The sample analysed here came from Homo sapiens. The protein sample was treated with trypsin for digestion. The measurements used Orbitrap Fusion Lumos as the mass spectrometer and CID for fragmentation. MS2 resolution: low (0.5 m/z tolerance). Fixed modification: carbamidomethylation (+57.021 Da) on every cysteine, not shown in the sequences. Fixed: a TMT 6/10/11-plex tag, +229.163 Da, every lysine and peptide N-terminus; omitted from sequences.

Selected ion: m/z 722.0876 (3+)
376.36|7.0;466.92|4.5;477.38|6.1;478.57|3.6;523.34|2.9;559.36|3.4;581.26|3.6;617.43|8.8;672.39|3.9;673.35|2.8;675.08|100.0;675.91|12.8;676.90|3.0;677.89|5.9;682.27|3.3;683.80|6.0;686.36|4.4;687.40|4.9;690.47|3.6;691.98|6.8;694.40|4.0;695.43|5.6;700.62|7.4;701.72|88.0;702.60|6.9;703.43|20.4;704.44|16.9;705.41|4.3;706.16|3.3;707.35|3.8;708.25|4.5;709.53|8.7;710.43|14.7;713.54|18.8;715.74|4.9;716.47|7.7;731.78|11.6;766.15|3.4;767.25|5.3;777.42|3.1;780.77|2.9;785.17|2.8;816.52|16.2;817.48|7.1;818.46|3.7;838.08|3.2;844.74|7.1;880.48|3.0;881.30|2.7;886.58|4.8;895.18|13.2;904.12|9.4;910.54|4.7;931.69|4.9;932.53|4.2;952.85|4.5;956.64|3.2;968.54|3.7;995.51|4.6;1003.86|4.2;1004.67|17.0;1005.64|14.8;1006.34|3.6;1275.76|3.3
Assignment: EFQIKEDIPETK, 98%
Mods: only the fixed ones; Molecular formula: C90[13C]12H165N18[15N]3O29; Theoretical neutral mass: 2163.2396 Da; Precursor error: +0.6 ppm; Matched intensity: 36%; Backbone bonds with an ion: 7 of 11; Protein match: N-myc-interactor (NMI, Q13287); Residues: 57-68; Organism: Homo sapiens; Observed mass: 2163.241 Da
Peak assignments:
376.36|7.0 "y1";466.92|4.5 "unassigned";477.38|6.1 "y2";478.57|3.6 "unassigned";523.34|2.9 "unassigned";559.36|3.4 "unassigned";581.26|3.6 "unassigned";617.43|8.8 "b6 2+ or b3-NH3";672.39|3.9 "unassigned";673.35|2.8 "unassigned";675.08|100.0 "b7 2+";675.91|12.8 "unassigned";676.90|3.0 "unassigned";677.89|5.9 "unassigned";682.27|3.3 "unassigned";683.80|6.0 "unassigned";686.36|4.4 "unassigned";687.40|4.9 "unassigned";690.47|3.6 "unassigned";691.98|6.8 "unassigned";694.40|4.0 "unassigned";695.43|5.6 "unassigned";700.62|7.4 "unassigned";701.72|88.0 "unassigned";702.60|6.9 "unassigned";703.43|20.4 "y4";704.44|16.9 "unassigned";705.41|4.3 "unassigned";706.16|3.3 "unassigned";707.35|3.8 "unassigned";708.25|4.5 "unassigned";709.53|8.7 "y8 2+";710.43|14.7 "unassigned";713.54|18.8 "unassigned";715.74|4.9 "unassigned";716.47|7.7 "unassigned";731.78|11.6 "b8 2+";766.15|3.4 "y9 2+";767.25|5.3 "unassigned";777.42|3.1 "unassigned";780.77|2.9 "unassigned";785.17|2.8 "unassigned";816.52|16.2 "y5";817.48|7.1 "y5 13C";818.46|3.7 "unassigned";838.08|3.2 "unassigned";844.74|7.1 "b10 2+";880.48|3.0 "unassigned";881.30|2.7 "unassigned";886.58|4.8 "unassigned";895.18|13.2 "b11 2+";904.12|9.4 "unassigned";910.54|4.7 "unassigned";931.69|4.9 "y6";932.53|4.2 "unassigned";952.85|4.5 "unassigned";956.64|3.2 "unassigned";968.54|3.7 "unassigned";995.51|4.6 "unassigned";1003.86|4.2 "unassigned";1004.67|17.0 "unassigned";1005.64|14.8 "unassigned";1006.34|3.6 "unassigned";1275.76|3.3 "unassigned"